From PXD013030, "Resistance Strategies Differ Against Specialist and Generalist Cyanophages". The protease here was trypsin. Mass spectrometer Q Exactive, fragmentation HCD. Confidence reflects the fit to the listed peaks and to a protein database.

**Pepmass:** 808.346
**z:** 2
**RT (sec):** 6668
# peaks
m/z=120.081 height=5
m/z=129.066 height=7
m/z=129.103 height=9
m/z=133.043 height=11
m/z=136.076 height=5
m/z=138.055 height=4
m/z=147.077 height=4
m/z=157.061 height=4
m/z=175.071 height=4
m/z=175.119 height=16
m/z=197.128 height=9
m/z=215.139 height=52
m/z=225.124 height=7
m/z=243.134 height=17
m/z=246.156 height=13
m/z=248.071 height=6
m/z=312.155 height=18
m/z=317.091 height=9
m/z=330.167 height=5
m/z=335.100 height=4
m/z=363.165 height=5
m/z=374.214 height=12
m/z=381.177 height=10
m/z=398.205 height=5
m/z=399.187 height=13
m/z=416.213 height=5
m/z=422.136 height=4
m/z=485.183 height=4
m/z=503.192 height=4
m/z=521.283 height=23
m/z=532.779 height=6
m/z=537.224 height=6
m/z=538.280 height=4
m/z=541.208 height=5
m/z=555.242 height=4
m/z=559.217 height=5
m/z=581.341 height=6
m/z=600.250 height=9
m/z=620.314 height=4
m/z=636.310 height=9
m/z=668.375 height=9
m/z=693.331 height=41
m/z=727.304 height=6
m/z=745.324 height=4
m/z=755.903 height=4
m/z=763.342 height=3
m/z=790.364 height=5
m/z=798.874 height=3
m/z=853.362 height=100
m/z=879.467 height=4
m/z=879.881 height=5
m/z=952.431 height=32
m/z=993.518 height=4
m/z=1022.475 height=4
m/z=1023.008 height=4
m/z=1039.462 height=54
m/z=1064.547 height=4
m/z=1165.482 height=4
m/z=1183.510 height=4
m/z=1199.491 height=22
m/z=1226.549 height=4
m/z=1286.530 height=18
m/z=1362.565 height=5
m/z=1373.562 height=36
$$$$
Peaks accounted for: {"853.36": "y7+", "1039.46": "y9+", "215.14": "a2+", "693.33": "y6+", "1373.56": "y12+", "952.43": "y8+", "521.28": "y4+", "1199.49": "y10+", "312.16": "b3-H2O+", "1286.53": "y11+", "243.13": "b2+", "175.12": "y1+", "246.16": "y2+", "399.19": "b4-H2O+", "374.21": "y3+", "133.04": "Imm-C(cam)", "636.31": "y5+", "317.09": "int SSC[Carbamidomethyl]-H2O", "600.25": "y10++", "225.12": "b2-H2O+", "248.07": "int SC[Carbamidomethyl]", "120.08": "Imm-F", "559.22": "b5-H2O+", "330.17": "b3+", "157.06": "int SS-H2O", "745.32": "b7-H2O+", "335.10": "int SSC[Carbamidomethyl]", "147.08": "int SS-CO", "175.07": "int SS", "422.14": "int SSC[Carbamidomethyl]S"}
Possible identities:
1. EISSC[Carbamidomethyl]SVC[Carbamidomethyl]GDFQAR | 99%
Modifications: carbamidomethylation on C5 and carbamidomethylation on C8; Theoretical neutral mass: 1614.6766 Da; Backbone bonds with an ion: 12 of 13; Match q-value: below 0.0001; Stretches of unproven order: E1-I2